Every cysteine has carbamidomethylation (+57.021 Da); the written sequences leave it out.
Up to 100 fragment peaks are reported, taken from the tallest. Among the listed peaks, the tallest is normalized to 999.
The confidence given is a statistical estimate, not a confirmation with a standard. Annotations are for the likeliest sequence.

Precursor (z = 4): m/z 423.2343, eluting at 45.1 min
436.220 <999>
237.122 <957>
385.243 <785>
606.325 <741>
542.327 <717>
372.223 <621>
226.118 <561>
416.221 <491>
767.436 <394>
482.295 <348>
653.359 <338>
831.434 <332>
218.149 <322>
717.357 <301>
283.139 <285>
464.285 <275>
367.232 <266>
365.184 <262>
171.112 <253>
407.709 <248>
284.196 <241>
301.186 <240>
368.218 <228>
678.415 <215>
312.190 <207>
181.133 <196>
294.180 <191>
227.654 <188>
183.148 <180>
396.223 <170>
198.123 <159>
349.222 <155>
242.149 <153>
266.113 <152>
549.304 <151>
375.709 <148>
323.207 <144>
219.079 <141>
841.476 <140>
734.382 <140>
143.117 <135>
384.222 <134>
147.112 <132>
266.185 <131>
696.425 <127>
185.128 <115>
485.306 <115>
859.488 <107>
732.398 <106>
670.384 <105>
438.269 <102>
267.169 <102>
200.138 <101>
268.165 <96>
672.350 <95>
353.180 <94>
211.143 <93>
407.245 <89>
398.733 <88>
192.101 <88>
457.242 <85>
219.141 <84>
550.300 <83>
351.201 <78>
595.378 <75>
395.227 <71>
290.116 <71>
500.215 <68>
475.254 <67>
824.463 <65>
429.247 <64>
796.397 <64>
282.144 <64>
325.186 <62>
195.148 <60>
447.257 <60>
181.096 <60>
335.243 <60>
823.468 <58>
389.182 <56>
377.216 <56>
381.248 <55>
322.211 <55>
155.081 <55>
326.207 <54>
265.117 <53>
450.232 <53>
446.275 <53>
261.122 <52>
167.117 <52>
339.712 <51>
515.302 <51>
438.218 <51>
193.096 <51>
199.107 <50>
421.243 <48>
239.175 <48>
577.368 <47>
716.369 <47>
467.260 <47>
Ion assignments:
- a1, 143.12
- y1, 147.11
- b1, 171.11
- internal-TP-H2O, 181.10
- internal-PI-CO, 183.15
- internal-LA, 185.13
- internal-PQ-CO, 198.12
- internal-TP, 199.11
- y2-H2O, 200.14
- internal-PI, 211.14
- y2, 218.15
- internal-AM(ox), 219.08
- internal-PQ, 226.12
- internal-TY-CO, 237.12
- internal-GLA, 242.15
- internal-YP, 261.12
- internal-TY, 265.12
- b2-H2O, 266.19
- b2-NH3, 267.17
- internal-PQG, 283.14
- b2, 284.20
- internal-AM(ox)A, 290.12
- internal-LTP-H2O, 294.18
- y3-CH4SO, 301.19
- internal-LTP, 312.19
- b6-H2O²⁺, 339.71
- y3, 365.18
- b3-H2O, 367.23
- b3-NH3, 368.22
- y4-CH4SO, 372.22
- y8-CH4SO²⁺, 384.22
- b3, 385.24
- internal-YPQ, 389.18
- internal-PQGL, 396.22
- y8-NH3²⁺, 407.71
- y8²⁺, 416.22
- b7-H2O²⁺, 421.24
- y4, 436.22
- b4-H2O, 464.29
- internal-PQGLA, 467.26
- internal-PITY, 475.25
- b4, 482.30
- y5-CH4SO, 485.31
- y6-CH4SO, 542.33
- y5, 549.30
- b5-H2O, 577.37
- b5, 595.38
- y6, 606.33
- y7-CH4SO, 670.38
- b6-H2O, 678.42
- b6, 696.43
- y7-NH3, 717.36
- y7, 734.38
- y8-CH4SO, 767.44
- y8, 831.43
- b7-H2O, 841.48
- b7, 859.49
Ranking: {"(ac)-KLTPITYPQGLAM(ox)AK": "90%"}
Theoretical neutral mass: 1688.9171 Da | Error: -5.3 ppm | Matched intensity: 78% | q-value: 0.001 | Species: Mus musculus | Observed mass: 1688.908 Da | Order not fixed by the main ion series: none

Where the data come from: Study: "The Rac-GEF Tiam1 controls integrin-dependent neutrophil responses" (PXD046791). Species sampled: Mus musculus. Peptides were produced with trypsin as the protease. Instrument = Orbitrap Fusion Lumos; fragmentation = HCD.